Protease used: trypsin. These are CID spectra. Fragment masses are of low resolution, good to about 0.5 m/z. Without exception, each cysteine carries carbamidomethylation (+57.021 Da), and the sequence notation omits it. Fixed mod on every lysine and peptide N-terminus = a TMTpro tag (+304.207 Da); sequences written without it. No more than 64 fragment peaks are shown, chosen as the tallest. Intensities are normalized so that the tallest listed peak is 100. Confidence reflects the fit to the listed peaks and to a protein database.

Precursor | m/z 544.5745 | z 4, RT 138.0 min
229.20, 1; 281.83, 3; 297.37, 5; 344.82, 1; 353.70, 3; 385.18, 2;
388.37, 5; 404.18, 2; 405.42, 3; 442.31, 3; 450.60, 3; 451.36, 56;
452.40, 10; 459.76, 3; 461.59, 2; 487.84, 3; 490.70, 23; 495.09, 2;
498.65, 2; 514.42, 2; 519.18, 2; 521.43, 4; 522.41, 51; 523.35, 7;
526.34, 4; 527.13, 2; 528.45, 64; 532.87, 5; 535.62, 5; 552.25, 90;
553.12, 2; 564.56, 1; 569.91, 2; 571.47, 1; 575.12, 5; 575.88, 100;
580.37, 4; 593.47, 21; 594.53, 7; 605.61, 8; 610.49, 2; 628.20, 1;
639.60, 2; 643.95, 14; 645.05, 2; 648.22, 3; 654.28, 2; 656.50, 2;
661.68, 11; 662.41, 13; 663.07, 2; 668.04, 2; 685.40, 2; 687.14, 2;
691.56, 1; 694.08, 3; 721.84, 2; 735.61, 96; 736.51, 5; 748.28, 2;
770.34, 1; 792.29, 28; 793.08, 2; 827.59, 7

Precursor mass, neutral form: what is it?
It comes to 2174.269 Da, via (m/z − 1.00728) × 4.

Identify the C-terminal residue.
Lysine [K].

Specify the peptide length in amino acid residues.
Its length is 14 residues.

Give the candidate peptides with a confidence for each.
HLVDPIDDLFLAAK
Confidence: very high
Other candidates: -

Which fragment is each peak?
b10²⁺ 735.61, y1 451.36, y2 522.41, b11²⁺ 792.29, b6²⁺ 490.70, y3 593.47, b9²⁺ 661.68, y1 M+1 452.40, b8²⁺ 605.61, b12²⁺ 827.59, y2 M+1 523.35, y3 M+1 594.53, b1 442.31

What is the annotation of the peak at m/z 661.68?
The m/z 661.68 peak is b9²⁺, meaning the first 9 residues (HLVDPIDDL), charge 2+.

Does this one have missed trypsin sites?
Zero missed sites.

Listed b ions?
b1, b6, b8, b9, b10, b11 and b12.